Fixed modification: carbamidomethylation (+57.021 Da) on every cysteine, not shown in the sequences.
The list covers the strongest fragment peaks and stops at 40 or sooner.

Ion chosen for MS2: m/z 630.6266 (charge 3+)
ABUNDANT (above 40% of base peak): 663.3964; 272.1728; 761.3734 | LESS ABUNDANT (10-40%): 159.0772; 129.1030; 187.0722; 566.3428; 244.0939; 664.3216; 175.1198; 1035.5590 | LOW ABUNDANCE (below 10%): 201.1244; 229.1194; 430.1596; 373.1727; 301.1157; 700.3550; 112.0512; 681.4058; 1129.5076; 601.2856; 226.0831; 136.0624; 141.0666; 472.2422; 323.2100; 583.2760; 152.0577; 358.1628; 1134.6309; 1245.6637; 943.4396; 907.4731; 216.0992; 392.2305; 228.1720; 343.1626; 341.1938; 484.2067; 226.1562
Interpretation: DANEVEVKEDPPKS(ph)PR
How sure: very high, 99%
Lower-ranked matches: none
Modified residues: phosphorylation on S14
Backbone bonds with an ion: 7 of 15
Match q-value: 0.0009
Protein: Protein TBATA (A0A913WTU1)
Residues: 340-355
Identified fragments:
  159.08 a2
  175.12 y1
  187.07 b2
  201.12 EV-CO internal
  216.10 NE-CO internal
  226.08 NE-H2O internal
  226.16 PK internal
  228.17 VK internal
  229.12 EV internal
  244.09 NE internal
  272.17 y2
  301.12 b3
  323.21 PPK internal
  341.19 y3-H3PO4
  343.16 NEV internal
  358.16 EVE internal
  373.17 KED internal
  430.16 b4
  472.24 VKED internal
  566.34 y5-H3PO4
  663.40 y6-H3PO4
  664.32 y5
  761.37 y6
  907.47 y8-H3PO4
  1035.56 y9-H3PO4
  1129.51 b10
  1134.63 y10-H3PO4

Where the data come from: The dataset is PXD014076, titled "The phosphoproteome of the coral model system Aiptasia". The sample originates from Exaiptasia diaphana. Urea lysis, FASP trypsin/Lys-C digestion, high pH reversed-phase fractionation, TiO2 phosphopeptide enrichment, nanoLC on C18 with Q Exactive HF (DDA) or Orbitrap Fusion Lumos (DIA). Experimental condition: material: whole anemones; extract: TiO2 phosphopeptide enrichment after high pH fractionation. Digest: trypsin. Processing: isotope clusters collapsed and converted to charge 1; other peaks left as measured.